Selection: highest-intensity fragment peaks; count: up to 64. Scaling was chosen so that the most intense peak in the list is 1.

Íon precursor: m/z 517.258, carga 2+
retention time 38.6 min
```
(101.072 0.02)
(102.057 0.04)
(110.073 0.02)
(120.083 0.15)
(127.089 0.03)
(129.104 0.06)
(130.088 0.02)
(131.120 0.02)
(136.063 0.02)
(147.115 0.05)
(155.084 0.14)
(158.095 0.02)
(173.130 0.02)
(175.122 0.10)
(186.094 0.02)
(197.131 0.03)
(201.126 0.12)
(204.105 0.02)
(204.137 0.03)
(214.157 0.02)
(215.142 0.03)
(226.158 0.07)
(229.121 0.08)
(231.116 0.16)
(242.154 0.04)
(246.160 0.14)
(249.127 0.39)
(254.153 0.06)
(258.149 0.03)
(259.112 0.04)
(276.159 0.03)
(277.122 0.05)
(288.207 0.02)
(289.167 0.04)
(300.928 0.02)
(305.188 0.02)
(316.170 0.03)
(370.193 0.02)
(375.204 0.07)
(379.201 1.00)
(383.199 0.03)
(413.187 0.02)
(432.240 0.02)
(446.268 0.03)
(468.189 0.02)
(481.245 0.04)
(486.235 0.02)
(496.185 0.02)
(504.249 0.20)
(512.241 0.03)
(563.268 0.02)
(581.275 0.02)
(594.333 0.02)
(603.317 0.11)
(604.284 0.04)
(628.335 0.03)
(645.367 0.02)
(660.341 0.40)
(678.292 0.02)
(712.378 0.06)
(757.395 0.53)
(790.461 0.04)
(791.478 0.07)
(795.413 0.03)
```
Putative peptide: EFPGVEEAR
How sure: 99%
Molecular formula: C45H68N12O16 | Bonds covered: 7 of 8 | Species: Brochothrix thermosphacta | Measured neutral mass: 1032.501 Da
Peak annotations: y1 175.122 | y2 246.160 | y3 375.204 | y4 504.249 | y5 603.317 | y6 660.341 | y7 757.395 | y7++ 379.201 | b2 277.122 | y1-NH3 158.095 | y4-H2O 486.235 | y7-H2O++ 370.193 | b2-H2O 259.112 | b4-H2O 413.187 | a1 102.057 | a2 249.127 | internal PG-CO 127.089 | internal PG 155.084 | internal VE-CO 201.126 | internal VE 229.121 | internal PGV 254.153 | internal PGVE 383.199 | internal PGVEE 512.241 | Imm-F 120.083

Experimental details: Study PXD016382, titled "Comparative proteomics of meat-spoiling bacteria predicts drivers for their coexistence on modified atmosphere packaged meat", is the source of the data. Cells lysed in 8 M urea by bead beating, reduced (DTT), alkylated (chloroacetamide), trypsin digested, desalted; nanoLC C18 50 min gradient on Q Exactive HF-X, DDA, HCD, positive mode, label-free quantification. Recorded for this sample: material: bacterial cells; medium: meat simulation medium; time: exponential growth phase. Digestion protease: trypsin. These are HCD spectra acquired on Q Exactive HF-X.